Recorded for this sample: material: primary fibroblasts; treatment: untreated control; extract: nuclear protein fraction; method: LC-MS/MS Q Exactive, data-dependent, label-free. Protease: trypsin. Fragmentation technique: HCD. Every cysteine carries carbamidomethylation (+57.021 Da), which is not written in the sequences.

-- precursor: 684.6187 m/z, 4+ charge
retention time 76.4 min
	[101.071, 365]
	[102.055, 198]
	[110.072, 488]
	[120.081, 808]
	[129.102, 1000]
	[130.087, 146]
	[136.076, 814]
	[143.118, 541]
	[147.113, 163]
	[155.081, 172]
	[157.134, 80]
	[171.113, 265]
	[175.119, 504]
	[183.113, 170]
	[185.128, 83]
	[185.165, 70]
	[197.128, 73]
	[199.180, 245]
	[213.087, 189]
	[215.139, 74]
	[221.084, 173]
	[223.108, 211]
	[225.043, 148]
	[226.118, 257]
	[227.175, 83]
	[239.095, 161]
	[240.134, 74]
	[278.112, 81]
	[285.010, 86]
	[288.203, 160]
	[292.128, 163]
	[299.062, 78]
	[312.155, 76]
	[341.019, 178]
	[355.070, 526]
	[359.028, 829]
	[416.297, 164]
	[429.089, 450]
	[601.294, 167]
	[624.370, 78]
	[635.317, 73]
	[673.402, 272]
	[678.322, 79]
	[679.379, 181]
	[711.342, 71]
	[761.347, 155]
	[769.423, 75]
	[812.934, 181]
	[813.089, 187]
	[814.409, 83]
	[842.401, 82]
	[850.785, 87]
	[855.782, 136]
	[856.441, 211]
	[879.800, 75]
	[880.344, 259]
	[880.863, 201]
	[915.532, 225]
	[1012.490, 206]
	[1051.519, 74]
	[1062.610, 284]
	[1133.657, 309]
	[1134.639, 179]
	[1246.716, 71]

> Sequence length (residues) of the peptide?
Its length is 23 residues.

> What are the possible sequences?
VAQGIREEEVSYQLAFNKQELRK, secure

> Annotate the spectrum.
immonium Q (101.071), immonium E (102.055), immonium F (120.081), y1-H2O (129.102), y1-NH3 (130.087), immonium Y (136.076), a2 (143.118), y1 (147.113), b2 (171.113), y3 (416.297), y5 (673.402), y11-NH3²⁺ (679.379), y12²⁺ (769.423), y13²⁺ (812.934), y20³⁺ (813.089), y21³⁺ (855.782), y7 (915.532), b9 (1012.490), y8 (1062.610), y9 (1133.657), y10 (1246.716)

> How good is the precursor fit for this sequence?
Error +2.0 ppm vs. calculated m/z 684.6173.

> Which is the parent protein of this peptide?
Exocyst complex component 1 (EXOC1, Q9NV70), residues 789 to 811.

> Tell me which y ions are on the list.
y1, y3, y5, y7, y8, y9, y10, y12, y13, y20 and y21.

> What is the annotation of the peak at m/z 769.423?
The ion y12²⁺ accounts for m/z 769.423: the last 12 residues (YQLAFNKQELRK), charge 2+.